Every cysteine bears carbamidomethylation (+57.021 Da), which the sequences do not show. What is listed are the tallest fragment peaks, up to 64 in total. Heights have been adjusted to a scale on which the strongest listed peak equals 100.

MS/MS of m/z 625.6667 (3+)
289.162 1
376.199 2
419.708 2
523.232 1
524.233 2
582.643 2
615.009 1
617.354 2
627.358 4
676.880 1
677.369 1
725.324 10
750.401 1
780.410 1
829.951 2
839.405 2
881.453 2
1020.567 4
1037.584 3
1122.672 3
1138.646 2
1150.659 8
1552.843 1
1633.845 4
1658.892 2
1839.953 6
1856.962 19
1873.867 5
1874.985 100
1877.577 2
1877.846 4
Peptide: LQMK[hydroxyisobutyryl]HLSLLTTM[Oxidation]SNR
ID confidence: 75%
Peak annotations: 1874.985 [p], 725.324 [y6], 1150.659 [b9], 1633.845 [y13], 1020.567 [b8-NH3], 1037.584 [b8], 1122.672 [a9], 617.354 [b10-H2O 2+], 881.453 [y14 2+], 376.199 [y3], 419.708 [y7 2+], 523.232 [y4], 676.880 [b11 2+], 289.162 [y2], 750.401 [b12 2+]

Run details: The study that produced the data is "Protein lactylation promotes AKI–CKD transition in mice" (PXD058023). Sample origin: Mus musculus. Conditions of this sample: material: kidney. The proteins were cleaved with trypsin. The mass spectrometer used for acquisition was timsTOF Pro. Fragment m/z values are singly charged equivalents where a charge could be assigned, and as recorded otherwise.